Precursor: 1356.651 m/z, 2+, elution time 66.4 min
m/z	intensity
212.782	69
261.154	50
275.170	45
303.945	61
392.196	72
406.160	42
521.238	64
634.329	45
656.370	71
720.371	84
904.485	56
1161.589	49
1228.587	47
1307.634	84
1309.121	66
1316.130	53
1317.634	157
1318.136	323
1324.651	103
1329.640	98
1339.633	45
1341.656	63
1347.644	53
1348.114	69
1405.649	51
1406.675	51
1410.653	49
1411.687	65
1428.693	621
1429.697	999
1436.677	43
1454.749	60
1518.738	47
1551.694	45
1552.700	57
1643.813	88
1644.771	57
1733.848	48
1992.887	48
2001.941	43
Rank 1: EFEMSNLQSKIEDEQALGM[+15.9949]QLQK
Assignment confidence: fairly confident
Formula: C114H186N30O42S2
Matched intensity: 24%
Backbone bonds with an ion: 9 of 22
Neutral mass: 2711.287 Da
Order not fixed by the main ion series: E1-E3, M4-Q8, S9-K10, E14-Q15, A16-L17, G18-L21, Q22-K23
Labelled peaks:
  275.170 y2
  406.160 b3
  656.370 y6-CH4SO
  720.371 y6
  904.485 y8
  1161.589 y10
  1307.634 b11
  1341.656 y12-CH4SO
  1347.644 prec-H2O^2+
  1348.114 prec-NH3^2+
  1405.649 y12
  1436.677 b12
  1454.749 y13-CH4SO
  1518.738 y13
  1551.694 b13
  1552.700 b13 isotope
  1733.848 y15
  1992.887 b17

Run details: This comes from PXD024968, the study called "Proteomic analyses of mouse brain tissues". The sample derives from Mus musculus. For digestion, trypsin was used. Spectra were acquired by HCD fragmentation; the instrument was Q Exactive HF.